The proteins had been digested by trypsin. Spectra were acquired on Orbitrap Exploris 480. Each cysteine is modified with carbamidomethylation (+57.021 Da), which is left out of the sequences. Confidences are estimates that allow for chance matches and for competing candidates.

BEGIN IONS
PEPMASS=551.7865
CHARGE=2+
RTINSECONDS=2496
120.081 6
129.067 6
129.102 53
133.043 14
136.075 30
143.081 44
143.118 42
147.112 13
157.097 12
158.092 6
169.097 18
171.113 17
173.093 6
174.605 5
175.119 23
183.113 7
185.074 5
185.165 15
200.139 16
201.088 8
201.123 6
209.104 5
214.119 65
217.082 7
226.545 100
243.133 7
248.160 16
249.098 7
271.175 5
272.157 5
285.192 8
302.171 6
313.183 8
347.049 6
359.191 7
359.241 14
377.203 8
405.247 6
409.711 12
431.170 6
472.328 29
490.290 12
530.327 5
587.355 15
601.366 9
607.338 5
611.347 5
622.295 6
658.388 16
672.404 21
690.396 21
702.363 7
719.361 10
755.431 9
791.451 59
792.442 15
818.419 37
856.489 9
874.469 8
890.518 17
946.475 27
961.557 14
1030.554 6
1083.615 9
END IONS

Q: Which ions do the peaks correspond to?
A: 175.119 = y1 +R; 359.241 = y3 +AL; 472.328 = y4 +L; 587.355 = y5 +D; 658.388 = y6 +A; 818.419 = y7 +C; 409.711 = y7^2+; 946.475 = y9 +GA; 157.097 = b2 +GV; 214.119 = b3 +G; 158.092 = y1-NH3; 271.175 = y2-NH3; 129.102 = a2; 133.043 = C(cam) immonium

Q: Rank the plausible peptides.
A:
  GVGACADLALR - 0.99

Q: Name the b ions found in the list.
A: b2 and b3.

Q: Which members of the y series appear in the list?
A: y1, y3, y4, y5, y6, y7 and y9.

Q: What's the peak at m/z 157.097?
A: m/z: 157.097 | Ion: b2 | Description: the first 2 residues (GV), charge 1+

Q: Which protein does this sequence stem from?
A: Uncharacterized protein (FOMPIDRAFT_98264, S8DK41, Fomitopsis schrenkii), residues 197 to 207.